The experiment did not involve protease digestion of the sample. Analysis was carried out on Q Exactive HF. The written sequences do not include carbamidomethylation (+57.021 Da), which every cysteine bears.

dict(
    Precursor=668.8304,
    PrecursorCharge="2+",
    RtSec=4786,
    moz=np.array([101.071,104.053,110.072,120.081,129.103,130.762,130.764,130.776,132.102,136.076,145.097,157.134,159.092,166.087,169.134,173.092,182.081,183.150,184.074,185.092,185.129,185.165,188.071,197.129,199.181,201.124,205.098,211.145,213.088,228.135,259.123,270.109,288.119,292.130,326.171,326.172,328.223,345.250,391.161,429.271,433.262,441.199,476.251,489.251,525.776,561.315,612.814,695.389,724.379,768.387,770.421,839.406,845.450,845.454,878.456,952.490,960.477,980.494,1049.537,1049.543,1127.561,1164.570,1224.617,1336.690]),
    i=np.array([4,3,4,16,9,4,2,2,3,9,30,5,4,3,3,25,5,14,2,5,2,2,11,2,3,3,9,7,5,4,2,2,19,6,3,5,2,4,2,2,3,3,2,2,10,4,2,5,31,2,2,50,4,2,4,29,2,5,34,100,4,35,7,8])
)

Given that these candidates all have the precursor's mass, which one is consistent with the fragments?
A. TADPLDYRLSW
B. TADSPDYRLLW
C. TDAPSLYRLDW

A, namely TADPLDYRLSW. Matched ions (b and y): 10 for A, 5 for B and 4 for C.

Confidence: 99%
Fragment assignments: y8 (1049.543), y6 (839.406), y9 (1164.570), y5 (724.379), a2 (145.097), y7 (952.490), b2 (173.092), b3 (288.119), internal-PL-CO (183.150), y1 (205.098), immonium Y (136.076), internal-PL (211.145), y2 (292.130), internal-DPL (326.172), internal-DP-CO (185.092), internal-DP (213.088), y4 (561.315), immonium W (159.092), internal-DPLD (441.199), internal-LS (201.124), b3-H2O (270.109)